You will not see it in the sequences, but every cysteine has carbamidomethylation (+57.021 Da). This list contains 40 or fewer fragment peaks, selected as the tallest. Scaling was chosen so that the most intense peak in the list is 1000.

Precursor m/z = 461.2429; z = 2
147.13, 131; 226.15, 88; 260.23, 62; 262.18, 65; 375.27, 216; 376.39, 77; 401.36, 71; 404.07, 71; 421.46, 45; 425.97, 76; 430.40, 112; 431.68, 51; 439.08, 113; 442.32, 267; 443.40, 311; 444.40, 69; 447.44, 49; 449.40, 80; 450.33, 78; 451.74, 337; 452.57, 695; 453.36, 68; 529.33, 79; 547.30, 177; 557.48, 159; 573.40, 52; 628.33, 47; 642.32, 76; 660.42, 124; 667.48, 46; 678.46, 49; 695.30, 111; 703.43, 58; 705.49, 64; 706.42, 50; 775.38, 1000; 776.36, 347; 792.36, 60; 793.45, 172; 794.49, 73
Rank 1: AFRPTSDK 0.99
Modifications: none | Monoisotopic mass: 920.4716 Da | Precursor mass error: -0.4 ppm | Share of listed intensity explained: 53% | Bond coverage: 5 of 7 | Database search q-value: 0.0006 | Observed mass: 920.471 Da | Stretches of unproven order: A1-F2, P4-T5
Peaks accounted for:
- y1, 147.13
- y2, 262.18
- y5, 547.30
- y6, 703.43
- b3, 375.27
- b5, 573.40
- b6, 660.42
- b7, 775.38
- y5-H2O, 529.33
- b6-H2O, 642.32
- parent-H2O++, 452.57
- b3 isotope, 376.39
- b7 isotope, 776.36

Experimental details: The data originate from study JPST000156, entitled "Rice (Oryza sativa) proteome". The sample under study is from Oryza sativa. Sample details: material: undifferentiated cultured cells; extract: tryptic digest. Digestion: trypsin. Spectra were acquired on LTQ Orbitrap. Low-resolution MS/MS; allow 0.5 m/z on fragment masses.